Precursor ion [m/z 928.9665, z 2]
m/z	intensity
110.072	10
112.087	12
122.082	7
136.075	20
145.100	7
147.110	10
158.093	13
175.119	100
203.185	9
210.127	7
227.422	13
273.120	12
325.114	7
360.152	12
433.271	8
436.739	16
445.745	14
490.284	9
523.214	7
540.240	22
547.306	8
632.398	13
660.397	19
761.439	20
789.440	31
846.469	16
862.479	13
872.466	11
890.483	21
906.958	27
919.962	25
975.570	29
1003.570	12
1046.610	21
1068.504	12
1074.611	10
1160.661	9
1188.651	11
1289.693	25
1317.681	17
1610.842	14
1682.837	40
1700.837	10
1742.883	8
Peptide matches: no reliable match

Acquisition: The sample is from Capra hircus. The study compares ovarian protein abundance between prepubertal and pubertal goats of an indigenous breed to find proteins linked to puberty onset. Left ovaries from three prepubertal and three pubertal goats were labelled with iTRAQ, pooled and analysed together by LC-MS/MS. Recorded for this sample: strain: Anhui white goat; material: ovary; itraq mix: prepubertal and pubertal ovaries. enzyme=trypsin. Spectra from Q Exactive HF.